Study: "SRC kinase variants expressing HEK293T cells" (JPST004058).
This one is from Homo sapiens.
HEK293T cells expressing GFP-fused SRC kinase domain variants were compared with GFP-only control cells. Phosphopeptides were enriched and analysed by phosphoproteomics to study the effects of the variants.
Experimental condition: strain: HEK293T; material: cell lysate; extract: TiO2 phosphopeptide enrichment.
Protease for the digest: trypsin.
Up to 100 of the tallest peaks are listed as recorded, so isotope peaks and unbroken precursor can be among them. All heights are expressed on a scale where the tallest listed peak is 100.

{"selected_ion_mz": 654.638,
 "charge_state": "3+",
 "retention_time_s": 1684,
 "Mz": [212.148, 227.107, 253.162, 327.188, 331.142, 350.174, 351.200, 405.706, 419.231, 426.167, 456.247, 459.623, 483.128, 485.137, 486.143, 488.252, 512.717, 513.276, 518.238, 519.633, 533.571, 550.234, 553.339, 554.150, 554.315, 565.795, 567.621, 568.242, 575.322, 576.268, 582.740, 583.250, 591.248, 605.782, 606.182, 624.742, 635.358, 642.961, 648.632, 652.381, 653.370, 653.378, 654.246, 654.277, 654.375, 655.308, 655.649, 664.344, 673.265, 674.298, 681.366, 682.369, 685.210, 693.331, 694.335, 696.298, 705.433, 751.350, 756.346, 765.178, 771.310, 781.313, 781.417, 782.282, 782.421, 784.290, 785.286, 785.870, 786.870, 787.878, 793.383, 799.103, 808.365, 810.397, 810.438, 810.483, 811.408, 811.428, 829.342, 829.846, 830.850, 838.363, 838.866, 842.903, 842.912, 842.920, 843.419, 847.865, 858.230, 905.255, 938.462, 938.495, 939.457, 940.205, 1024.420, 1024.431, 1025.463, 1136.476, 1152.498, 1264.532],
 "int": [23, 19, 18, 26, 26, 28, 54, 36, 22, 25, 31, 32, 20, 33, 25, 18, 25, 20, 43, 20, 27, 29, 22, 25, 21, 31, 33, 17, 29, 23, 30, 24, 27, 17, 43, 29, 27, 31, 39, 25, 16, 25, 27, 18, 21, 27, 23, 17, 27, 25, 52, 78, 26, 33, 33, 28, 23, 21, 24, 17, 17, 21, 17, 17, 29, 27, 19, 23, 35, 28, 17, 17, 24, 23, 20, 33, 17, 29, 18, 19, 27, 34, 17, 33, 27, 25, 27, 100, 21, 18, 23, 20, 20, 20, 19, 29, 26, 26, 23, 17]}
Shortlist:
#1 IRPGEQEQY[+79.9663]ESTIGFK	very likely
PTMs: phosphorylation on Y9
Matched intensity: 20%
Backbone bonds with an ion: 5 of 15
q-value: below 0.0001
From protein: Protein 4.1 (EPB41, P11171)
Protein positions: 451-466
Species: Homo sapiens
Neutral mass: 1960.892 Da
Order not shown by the fragments: I1-Q6, E10-I13, G14-K16
Annotation: [(253.16, "b2-NH3"), (351.20, "y3"), (405.71, "b7++"), (512.72, "y8++"), (568.24, "y9-NH3++"), (582.74, "b9-NH3++"), (591.25, "b9++"), (648.63, "prec-H2O+++"), (653.37, "a6"), (664.34, "b6-NH3"), (681.37, "b6"), (696.30, "y11-H2O++"), (781.42, "y7"), (793.38, "b7-NH3"), (810.40, "b7"), (938.46, "b8"), (939.46, "b8 13C"), (1024.43, "y8"), (1152.50, "y9"), (1264.53, "y10-NH3")]